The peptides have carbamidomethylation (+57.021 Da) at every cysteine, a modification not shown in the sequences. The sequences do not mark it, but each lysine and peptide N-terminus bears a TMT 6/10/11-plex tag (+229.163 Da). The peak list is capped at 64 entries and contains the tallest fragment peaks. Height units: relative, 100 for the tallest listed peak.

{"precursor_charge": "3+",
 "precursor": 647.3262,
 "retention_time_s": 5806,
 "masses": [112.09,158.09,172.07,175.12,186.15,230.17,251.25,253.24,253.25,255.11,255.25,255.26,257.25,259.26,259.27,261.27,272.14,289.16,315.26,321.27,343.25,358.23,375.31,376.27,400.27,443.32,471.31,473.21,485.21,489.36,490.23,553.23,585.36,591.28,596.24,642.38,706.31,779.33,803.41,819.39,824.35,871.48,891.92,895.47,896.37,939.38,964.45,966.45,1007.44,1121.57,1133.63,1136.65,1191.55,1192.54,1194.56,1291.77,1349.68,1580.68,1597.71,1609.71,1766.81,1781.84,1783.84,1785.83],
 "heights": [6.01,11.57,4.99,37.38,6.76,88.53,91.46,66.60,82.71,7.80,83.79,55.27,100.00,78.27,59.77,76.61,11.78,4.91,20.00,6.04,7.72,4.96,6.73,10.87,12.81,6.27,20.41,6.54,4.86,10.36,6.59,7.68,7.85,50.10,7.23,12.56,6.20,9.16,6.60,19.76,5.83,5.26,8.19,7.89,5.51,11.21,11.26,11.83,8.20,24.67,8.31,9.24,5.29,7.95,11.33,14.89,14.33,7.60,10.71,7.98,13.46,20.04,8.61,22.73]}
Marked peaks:
175.12 → y1+ +R
289.16 → y2+ +N
490.23 → y4+ +NS
591.28 → y5+ +T
706.31 → y6+ +D
819.39 → y7+ +I
1597.71 → y15+
343.25 → b1+ +I
400.27 → b2+ +G
471.31 → b3+ +A
585.36 → b4+ +N
642.38 → b5+ +G
871.48 → b7+ +QT
1121.57 → b9+ +ID(na)
1349.68 → b11+ +ID
158.09 → y1-NH3+
272.14 → y2-NH3+
473.21 → y4-NH3+
939.38 → y8-NH3+
1580.68 → y15-NH3+
315.26 → a1+
443.32 → a3+
112.09 → imm R-NH3
230.17 → whole tag
Suggested sequence: IGANGQTIDIDTNSNR + a sodium ion in place of a proton (+21.982 Da) (site open)
Estimated confidence: very likely, 90%
Alternative assignments: nothing close
From protein: Hemicentin (MGAL_10B047027, A0A8B6FU41)
Protein positions: 977-992
Measured neutral mass: 1938.957 Da

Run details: Source organism: Mytilus galloprovincialis. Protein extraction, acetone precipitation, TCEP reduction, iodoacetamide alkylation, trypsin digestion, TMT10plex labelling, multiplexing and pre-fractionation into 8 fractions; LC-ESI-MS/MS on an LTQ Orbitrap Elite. Sample details: material: oocytes; multiplexed conditions: seawater control, DMSO 1.5 M, ethylene glycol 1.5 M, each cryoprotectant with flash freezing or monitored slow freezing; fraction: 3. Proteins were subjected to digestion with trypsin. The instrument used was LTQ Orbitrap Elite.